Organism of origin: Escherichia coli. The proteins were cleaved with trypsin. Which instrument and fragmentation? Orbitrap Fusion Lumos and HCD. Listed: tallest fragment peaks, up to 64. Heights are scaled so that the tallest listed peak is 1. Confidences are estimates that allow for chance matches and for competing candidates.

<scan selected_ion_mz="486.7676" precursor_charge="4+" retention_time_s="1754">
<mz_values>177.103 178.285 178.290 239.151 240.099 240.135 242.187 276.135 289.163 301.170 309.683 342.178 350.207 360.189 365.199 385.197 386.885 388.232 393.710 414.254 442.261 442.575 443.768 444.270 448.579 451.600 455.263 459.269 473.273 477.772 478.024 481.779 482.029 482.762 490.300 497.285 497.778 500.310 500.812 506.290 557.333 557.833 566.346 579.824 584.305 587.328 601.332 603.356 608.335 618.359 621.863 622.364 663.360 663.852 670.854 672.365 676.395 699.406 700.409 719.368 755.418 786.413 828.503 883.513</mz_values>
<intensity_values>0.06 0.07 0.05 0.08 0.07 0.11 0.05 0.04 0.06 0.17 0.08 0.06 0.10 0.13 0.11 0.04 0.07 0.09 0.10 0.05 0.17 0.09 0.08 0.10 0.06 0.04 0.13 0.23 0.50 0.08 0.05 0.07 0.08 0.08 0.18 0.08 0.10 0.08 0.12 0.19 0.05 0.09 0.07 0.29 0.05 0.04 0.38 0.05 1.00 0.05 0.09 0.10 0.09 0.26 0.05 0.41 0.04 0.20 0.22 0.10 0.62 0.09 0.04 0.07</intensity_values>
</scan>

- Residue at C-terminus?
  R (arginine).

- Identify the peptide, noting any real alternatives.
  KGSSLQQGFQKPAQAVNR
How sure: 99%

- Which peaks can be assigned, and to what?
  FQ internal 276.135 | y2 289.163 | b6(2+) 301.170 | b4-18 342.178 | b4 360.189 | b7(2+) 365.199 | b8-17(2+) 385.197 | y10(3+) 386.885 | y3 388.232 | b8(2+) 393.710 | y8(2+) 442.261 | y12(3+) 448.579 | b5-18 455.263 | y4 459.269 | b5 473.273 | y9-17(2+) 497.778 | y9(2+) 506.290 | y10(2+) 579.824 | b6-17 584.305 | y5 587.328 | b6 601.332 | y11(2+) 608.335 | y12-17(2+) 663.852 | b13-17(2+) 670.854 | y12(2+) 672.365 | y7 755.418 | b8 786.413 | y8 883.513

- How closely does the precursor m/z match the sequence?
  The error is +3.9 ppm, given a calculated m/z of 486.7657.

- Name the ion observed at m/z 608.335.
  m/z 608.335 is identified as y11(2+), representing the last 11 residues (GFQKPAQAVNR), charge 2+.

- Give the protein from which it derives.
  Translation initiation factor IF-2 (infB, P0A706), residues 291 to 308.